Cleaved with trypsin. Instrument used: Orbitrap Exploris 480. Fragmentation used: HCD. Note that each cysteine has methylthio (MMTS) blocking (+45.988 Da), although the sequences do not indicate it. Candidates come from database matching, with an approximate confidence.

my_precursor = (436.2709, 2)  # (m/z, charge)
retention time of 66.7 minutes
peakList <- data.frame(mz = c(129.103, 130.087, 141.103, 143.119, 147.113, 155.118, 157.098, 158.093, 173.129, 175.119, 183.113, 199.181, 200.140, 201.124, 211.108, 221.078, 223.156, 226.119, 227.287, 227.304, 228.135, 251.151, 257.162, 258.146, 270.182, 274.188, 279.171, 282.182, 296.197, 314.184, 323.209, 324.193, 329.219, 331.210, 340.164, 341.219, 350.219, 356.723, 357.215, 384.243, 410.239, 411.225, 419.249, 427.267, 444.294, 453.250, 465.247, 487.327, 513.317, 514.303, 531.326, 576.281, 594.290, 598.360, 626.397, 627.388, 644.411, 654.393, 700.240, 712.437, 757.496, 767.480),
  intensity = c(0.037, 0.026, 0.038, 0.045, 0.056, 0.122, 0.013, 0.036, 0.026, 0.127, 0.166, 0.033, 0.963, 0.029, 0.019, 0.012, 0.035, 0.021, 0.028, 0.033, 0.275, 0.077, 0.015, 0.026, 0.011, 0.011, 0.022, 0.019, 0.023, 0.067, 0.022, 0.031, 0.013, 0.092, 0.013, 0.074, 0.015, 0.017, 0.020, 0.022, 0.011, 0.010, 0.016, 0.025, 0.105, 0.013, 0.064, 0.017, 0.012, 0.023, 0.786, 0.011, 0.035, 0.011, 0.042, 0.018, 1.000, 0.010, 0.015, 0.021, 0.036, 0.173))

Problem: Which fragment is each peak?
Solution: 175.119 -> y(1), 274.188 -> y(2), 331.210 -> y(3), 444.294 -> y(4), 531.326 -> y(5), 644.411 -> y(6), 757.496 -> y(7), 228.135 -> b(2), 341.219 -> b(3), 598.360 -> b(6), 158.093 -> y(1)-NH3, 257.162 -> y(2)-NH3, 314.184 -> y(3)-NH3, 513.317 -> y(5)-H2O, 514.303 -> y(5)-NH3, 626.397 -> y(6)-H2O, 627.388 -> y(6)-NH3, 211.108 -> b(2)-NH3, 323.209 -> b(3)-H2O, 324.193 -> b(3)-NH3, 410.239 -> b(4)-H2O, 411.225 -> b(4)-NH3, 200.140 -> a(2), 427.267 -> prec-H2O 2+, 129.103 -> internal-GV-CO, 157.098 -> internal-GV, 173.129 -> internal-IS-CO, 183.113 -> internal-IS-H2O, 201.124 -> internal-IS, 258.146 -> internal-SLG, 270.182 -> internal-LGV, 357.215 -> internal-SLGV

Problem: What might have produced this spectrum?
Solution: NLISLGVR
Match probability: 0.99

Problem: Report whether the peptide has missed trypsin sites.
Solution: None were missed.

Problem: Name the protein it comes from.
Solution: Methylcrotonoyl-CoA carboxylase subunit alpha, mitochondrial (MCCA, Q42523), residues 564 to 571 (not unique: other genes encoding it, 2).